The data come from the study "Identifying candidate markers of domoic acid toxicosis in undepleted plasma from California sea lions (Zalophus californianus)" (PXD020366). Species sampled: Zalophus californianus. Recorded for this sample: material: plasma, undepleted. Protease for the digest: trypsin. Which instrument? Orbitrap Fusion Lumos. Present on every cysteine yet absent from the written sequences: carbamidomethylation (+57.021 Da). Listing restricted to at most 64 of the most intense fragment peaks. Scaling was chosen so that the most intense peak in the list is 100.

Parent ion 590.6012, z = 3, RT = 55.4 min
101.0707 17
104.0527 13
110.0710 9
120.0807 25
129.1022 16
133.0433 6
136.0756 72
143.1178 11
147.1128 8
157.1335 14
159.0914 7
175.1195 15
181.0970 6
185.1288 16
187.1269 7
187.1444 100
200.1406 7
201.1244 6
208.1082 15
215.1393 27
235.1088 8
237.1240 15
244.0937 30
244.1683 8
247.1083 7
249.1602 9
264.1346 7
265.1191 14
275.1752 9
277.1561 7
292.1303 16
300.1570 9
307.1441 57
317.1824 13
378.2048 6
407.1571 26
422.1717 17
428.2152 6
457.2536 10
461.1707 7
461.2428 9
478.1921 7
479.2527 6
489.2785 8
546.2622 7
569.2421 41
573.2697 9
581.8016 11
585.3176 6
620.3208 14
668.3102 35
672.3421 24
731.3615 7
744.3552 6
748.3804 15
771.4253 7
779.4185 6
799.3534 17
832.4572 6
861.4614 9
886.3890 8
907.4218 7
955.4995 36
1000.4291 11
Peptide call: TIYTYQNSMVFDCK - 99%
Molecular formula: C78H116N18O25S2
Monoisotopic mass: 1768.7800 Da
Error: +1.0 ppm
Cleavages seen: 11 of 13
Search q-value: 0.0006
Observed mass: 1768.782 Da
Residues the ladder does not order: T1-I2, Y5-Q6
Ion assignments: 101.0707 immonium Q | 104.0527 immonium M | 120.0807 immonium F | 129.1022 y1-H2O+ | 133.0433 immonium C(cam) | 136.0756 immonium Y | 147.1128 y1+ | 187.1444 a2+ | 215.1393 b2+ | 237.1240 int. YT-CO | 247.1083 int. YT-H2O | 249.1602 int. IY-CO | 264.1346 int. YQ-CO | 265.1191 int. YT | 277.1561 int. IY | 292.1303 int. YQ | 307.1441 y2+ | 378.2048 b3+ | 422.1717 y3+ | 461.2428 b4-H2O+ | 479.2527 b4+ | 569.2421 y4+ | 668.3102 y5+ | 799.3534 y6+ | 886.3890 y7+ | 1000.4291 y8+